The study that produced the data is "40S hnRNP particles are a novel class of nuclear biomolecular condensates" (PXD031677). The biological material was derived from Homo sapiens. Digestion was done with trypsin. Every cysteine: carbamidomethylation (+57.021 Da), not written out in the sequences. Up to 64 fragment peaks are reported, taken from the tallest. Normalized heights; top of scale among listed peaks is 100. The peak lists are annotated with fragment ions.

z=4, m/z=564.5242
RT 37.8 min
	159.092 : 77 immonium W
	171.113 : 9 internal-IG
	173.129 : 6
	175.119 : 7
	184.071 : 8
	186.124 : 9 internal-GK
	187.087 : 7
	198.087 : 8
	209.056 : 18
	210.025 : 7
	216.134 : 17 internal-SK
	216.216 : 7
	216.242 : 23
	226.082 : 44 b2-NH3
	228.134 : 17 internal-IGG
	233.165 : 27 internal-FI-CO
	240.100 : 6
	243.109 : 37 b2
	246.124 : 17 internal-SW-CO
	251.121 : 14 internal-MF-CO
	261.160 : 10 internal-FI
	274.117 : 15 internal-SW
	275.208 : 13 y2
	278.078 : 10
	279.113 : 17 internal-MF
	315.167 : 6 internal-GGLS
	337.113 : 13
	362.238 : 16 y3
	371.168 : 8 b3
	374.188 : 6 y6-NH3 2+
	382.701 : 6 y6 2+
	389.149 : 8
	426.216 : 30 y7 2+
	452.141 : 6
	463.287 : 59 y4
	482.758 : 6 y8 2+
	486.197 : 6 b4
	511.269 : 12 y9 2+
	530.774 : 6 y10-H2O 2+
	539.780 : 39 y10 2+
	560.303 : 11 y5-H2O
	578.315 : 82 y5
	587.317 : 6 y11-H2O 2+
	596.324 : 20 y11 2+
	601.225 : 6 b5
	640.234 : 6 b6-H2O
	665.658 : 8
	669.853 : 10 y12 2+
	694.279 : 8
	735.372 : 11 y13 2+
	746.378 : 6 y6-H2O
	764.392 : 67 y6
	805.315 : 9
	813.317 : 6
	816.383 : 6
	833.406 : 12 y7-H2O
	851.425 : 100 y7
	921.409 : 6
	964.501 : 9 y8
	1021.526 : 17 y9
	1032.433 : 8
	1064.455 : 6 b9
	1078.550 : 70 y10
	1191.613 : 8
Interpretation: NQQDDGKMFIGGLSWDTSKK
Estimated confidence: very high, 99%
Molecular formula: C97H151N27O33S
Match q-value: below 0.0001
Protein: Heterogeneous nuclear ribonucleoprotein D-like (HNRNPDL, O14979)
Protein positions: 143-162
Neutral mass: 2254.068 Da
Order not fixed by the main ion series: N1-Q2, G6-K7